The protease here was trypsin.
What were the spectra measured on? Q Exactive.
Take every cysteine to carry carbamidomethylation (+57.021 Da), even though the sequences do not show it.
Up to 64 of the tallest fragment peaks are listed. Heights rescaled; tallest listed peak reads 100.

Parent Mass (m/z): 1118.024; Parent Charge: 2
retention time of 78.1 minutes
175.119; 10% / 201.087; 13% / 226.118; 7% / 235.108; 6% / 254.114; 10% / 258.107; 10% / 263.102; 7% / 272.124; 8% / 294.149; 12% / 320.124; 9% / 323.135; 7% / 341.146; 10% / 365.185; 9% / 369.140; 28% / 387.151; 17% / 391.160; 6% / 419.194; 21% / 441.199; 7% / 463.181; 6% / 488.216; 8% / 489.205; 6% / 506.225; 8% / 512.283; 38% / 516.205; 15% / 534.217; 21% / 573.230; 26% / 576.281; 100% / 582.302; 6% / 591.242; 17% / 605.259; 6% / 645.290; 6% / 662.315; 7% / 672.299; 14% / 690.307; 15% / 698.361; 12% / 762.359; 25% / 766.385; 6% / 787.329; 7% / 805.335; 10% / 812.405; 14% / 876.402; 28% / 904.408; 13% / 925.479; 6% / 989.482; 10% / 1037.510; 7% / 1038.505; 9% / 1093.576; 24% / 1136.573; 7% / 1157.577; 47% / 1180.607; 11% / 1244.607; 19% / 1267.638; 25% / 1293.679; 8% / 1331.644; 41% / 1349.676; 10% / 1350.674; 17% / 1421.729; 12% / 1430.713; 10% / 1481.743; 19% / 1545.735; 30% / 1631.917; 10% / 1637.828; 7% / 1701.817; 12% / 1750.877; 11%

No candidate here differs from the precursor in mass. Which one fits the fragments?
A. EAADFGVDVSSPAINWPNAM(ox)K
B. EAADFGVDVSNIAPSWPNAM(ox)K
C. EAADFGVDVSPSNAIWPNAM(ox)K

Answer A: EAADFGVDVSSPAINWPNAM(ox)K.

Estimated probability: 0.99
Ion assignments: [(294.149, "y2"), (365.185, "y3"), (576.281, "y5"), (762.359, "y6"), (876.402, "y7"), (989.482, "y8"), (1157.577, "y10"), (1244.607, "y11"), (1331.644, "y12"), (1430.713, "y13"), (1545.735, "y14"), (1701.817, "y16"), (201.087, "b2"), (272.124, "b3"), (387.151, "b4"), (534.217, "b5"), (591.242, "b6"), (690.307, "b7"), (805.335, "b8"), (904.408, "b9"), (512.283, "y5-CH4SO"), (698.361, "y6-CH4SO"), (812.405, "y7-CH4SO"), (1093.576, "y10-CH4SO"), (1180.607, "y11-CH4SO"), (1267.638, "y12-CH4SO"), (1481.743, "y14-CH4SO"), (1637.828, "y16-CH4SO"), (254.114, "b3-H2O"), (369.140, "b4-H2O"), (516.205, "b5-H2O"), (573.230, "b6-H2O"), (672.299, "b7-H2O"), (787.329, "b8-H2O"), (506.225, "a5"), (662.315, "a7"), (235.108, "int DF-CO"), (258.107, "int AAD"), (263.102, "int DF"), (320.124, "int DFG"), (391.160, "int ADFG"), (419.194, "int DFGV"), (582.302, "int PAINW")]